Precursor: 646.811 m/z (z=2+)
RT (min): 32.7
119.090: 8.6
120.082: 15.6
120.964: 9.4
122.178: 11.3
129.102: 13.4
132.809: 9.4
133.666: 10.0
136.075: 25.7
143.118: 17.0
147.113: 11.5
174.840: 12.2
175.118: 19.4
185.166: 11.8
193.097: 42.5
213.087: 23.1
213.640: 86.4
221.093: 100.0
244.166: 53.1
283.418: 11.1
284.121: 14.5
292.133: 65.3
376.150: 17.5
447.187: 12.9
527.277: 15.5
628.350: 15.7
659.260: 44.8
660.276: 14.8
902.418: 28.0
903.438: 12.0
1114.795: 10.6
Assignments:
129.102  y1-H2O
136.075  immonium Y
147.113  y1
193.097  a2
213.087  internal-PD
221.093  b2
244.166  y2
292.133  b3
376.150  internal-PDY
447.187  internal-DYPA
527.277  y5
902.418  y8
Potential peptides:
1. GYAVPDYPADPK: high, 99%
Monoisotopic mass: 1291.6085 Da
Matched intensity: 55%
Backbone bonds with an ion: 6 of 11
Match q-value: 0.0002
Protein: Isocitrate dehydrogenase [NADP] 2 (icd-2, O53611)
Order taken from the database: G1-Y2, P5-Y7, P8-D10

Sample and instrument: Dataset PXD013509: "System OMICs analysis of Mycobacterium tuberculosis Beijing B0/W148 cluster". The sample is from Mycobacterium tuberculosis. The sample: material: cells; medium: Middlebrook 7H9 with OADC; extract: whole-cell lysate, in-gel trypsin digest. Digest: trypsin. The spectra were recorded on Q Exactive.